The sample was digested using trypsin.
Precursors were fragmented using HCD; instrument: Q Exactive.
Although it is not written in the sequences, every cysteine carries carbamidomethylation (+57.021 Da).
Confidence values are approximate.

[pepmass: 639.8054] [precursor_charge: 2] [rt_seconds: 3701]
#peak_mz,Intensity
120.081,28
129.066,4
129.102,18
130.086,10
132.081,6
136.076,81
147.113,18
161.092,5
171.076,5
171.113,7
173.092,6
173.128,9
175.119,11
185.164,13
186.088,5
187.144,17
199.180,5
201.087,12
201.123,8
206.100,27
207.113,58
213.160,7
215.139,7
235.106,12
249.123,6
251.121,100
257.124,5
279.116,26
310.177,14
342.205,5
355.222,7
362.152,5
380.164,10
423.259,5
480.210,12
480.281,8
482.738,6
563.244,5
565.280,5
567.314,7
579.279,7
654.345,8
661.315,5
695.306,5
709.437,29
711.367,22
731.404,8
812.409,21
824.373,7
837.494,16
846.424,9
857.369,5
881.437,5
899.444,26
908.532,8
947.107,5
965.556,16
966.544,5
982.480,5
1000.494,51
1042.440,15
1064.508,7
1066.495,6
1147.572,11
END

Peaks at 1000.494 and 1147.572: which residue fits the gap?
The residue matching the gap of 147.078 is phenylalanine (F), residue mass 147.068.

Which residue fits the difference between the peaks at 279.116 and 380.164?
Gap: 101.048 | Match: threonine (T) | Residue mass: 101.048

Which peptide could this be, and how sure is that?
MFTSTGSSGLYK (prob. 99%)

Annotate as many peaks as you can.
mz,ion
147.113,y_1
310.177,y_2
423.259,y_3
480.281,y_4
567.314,y_5
654.345,y_6
711.367,y_7
812.409,y_8
899.444,y_9
1000.494,y_10
1147.572,y_11
279.116,b_2
380.164,b_3
129.102,y_1-H2O
130.086,y_1-NH3
881.437,y_9-H2O
982.480,y_10-H2O
565.280,y_11-H2O²⁺
362.152,b_3-H2O
251.121,a_2
171.113,int GL
249.123,int FT
120.081,immonium F
136.076,immonium Y

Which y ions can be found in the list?
y1, y2, y3, y4, y5, y6, y7, y8, y9, y10 and y11.